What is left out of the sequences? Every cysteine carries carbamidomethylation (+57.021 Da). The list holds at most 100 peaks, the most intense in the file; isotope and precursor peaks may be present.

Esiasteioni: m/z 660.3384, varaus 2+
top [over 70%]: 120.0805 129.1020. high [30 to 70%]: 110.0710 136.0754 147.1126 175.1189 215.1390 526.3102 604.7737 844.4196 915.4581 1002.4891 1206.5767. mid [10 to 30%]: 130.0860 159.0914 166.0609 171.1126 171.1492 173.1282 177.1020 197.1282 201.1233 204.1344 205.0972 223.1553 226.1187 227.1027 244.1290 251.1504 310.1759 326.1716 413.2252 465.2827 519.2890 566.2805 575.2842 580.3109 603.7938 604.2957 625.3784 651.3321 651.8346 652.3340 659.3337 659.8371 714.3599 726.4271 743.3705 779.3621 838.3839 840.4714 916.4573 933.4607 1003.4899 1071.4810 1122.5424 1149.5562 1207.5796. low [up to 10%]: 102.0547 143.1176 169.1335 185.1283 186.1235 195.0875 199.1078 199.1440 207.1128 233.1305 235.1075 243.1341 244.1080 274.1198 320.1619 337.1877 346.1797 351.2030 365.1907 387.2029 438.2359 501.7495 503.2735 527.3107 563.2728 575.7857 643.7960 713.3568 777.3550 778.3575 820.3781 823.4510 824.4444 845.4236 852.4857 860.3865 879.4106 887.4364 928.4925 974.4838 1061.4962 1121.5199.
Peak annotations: y1 +K 147.1126, y2 +W[+3.9949] 337.1877, y3 +K 465.2827, y4 +D 580.3109, y5 +Y 743.3705, y6 +T 844.4196, y7 +A 915.4581, y8 +S 1002.4891, y8++ 501.7495, y9 +F 1149.5562, y9++ 575.2842, y10 +G 1206.5767, y10++ 603.7938, b2 +IG 171.1126, y1-H2O 129.1020, y1-NH3 130.0860, y2-NH3 320.1619, y9-H2O++ 566.2805, b4-H2O 387.2029, a2 143.1176, precursor-H2O++ 651.3321, imm F 120.0805, imm Y 136.0754, imm W 159.0914, y9++ isotope 575.7857, y10++ isotope 604.2957, precursor-H2O++ isotope 651.8346, precursor-H2O++ 2nd isotope 652.3340, y6 isotope 845.4236, y7 isotope 916.4573, y8 isotope 1003.4899, y10 isotope 1207.5796
Best candidate: IGFSATYDKW[+3.9949]K, 0.90
Modifications: oxidation to kynurenine on W10
Elemental formula: C62H90N14O18
Precursor mass error: +4.9 ppm
Explained intensity: 46%
Cleavages seen: 10 of 10
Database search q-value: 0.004
Measured neutral mass: 1318.662 Da

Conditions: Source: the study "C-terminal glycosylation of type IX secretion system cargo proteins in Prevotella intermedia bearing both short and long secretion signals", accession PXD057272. The material is from Prevotella intermedia ATCC 25611 = DSM 20706. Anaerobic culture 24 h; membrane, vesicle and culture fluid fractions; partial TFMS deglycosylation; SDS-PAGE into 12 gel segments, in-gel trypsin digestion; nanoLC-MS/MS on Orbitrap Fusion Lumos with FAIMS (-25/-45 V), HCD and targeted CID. Sample details: strain: ATCC 25611; medium: brain-heart infusion and tryptic soy broth with hemin, vitamin K and cysteine; time: 24 h growth. Cleaved with trypsin. Instrument = Orbitrap Fusion Lumos.